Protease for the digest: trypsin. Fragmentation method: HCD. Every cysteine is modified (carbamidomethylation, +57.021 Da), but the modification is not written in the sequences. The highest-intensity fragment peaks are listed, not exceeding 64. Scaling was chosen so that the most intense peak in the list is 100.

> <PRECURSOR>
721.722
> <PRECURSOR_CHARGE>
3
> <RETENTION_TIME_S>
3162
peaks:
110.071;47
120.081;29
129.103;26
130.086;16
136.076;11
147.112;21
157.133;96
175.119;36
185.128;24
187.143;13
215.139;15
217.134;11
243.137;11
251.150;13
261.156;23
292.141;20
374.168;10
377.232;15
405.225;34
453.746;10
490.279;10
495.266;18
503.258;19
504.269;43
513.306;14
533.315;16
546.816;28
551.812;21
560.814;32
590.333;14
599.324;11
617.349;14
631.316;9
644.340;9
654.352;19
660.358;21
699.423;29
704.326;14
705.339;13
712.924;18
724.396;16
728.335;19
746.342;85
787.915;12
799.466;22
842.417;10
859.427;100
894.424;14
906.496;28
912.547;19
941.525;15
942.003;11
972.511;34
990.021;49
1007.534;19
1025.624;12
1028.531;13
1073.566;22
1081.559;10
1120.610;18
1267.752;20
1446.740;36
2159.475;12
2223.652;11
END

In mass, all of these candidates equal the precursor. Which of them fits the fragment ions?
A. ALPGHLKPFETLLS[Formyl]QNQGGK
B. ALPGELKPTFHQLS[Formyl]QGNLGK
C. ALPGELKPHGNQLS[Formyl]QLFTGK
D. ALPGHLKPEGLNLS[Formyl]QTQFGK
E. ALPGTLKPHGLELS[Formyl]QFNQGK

A fits best. How many b and y ions match? 11 for A, 5 for B, 3 for C, 5 for D and 3 for E.

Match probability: 0.90
Labelled peaks: y8 (859.43) | a2 (157.13) | y7 (746.34) | y18 2+ (990.02) | immonium H (110.07) | internal LPGH (405.23) | y9 (972.51) | immonium F (120.08) | y1-H2O (129.10) | b2 (185.13) | y3 (261.16) | y10 (1073.57) | y1 (147.11) | internal PGH (292.14) | y5 (503.26) | y7-H2O (728.34) | y1-NH3 (130.09) | internal TL (215.14) | internal TL-CO (187.14) | internal HL (251.15) | y14 2+ (787.92) | internal PFE (374.17) | y6 (631.32)